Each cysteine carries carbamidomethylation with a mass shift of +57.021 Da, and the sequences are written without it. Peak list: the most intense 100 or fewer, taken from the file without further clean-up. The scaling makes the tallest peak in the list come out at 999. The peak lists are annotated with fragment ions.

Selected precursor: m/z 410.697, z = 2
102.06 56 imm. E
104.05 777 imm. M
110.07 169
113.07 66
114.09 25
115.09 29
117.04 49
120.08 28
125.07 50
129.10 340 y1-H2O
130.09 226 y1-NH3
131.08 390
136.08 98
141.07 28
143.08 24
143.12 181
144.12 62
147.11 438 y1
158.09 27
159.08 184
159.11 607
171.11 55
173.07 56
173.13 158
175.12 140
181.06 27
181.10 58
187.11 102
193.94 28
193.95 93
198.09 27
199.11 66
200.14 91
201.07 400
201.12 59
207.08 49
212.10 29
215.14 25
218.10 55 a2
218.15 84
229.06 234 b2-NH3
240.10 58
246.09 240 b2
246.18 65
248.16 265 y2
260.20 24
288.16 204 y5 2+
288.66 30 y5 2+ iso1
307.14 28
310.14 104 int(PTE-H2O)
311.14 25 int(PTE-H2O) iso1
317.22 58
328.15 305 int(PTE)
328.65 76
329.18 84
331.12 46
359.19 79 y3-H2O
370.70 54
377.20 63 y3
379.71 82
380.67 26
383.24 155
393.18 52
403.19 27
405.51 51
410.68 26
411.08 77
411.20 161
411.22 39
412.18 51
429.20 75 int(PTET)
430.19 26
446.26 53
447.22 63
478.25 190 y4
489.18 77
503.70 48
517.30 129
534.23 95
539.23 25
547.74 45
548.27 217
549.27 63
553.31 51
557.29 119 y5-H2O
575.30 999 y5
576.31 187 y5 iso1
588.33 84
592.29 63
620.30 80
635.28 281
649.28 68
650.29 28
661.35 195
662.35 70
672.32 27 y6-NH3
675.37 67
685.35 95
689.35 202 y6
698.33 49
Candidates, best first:
  MNPTETK	very high
Modifications: none | Elemental formula: C33H57N9O13S | Calculated monoisotopic mass: 819.3797 Da | Matched intensity: 44% | Cleavages seen: 6 of 6 | Source protein: Calpastatin (CAST, P20810) | Protein's organism: Homo sapiens | Precursor neutral mass: 819.379 Da | Residues the ladder does not order: none

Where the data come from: Origin (species): Homo sapiens. Recorded for this sample: material: saliva; clinical group: healthy; fraction: 8. Protein cleavage by trypsin. Tandem mass spectra were obtained by HCD.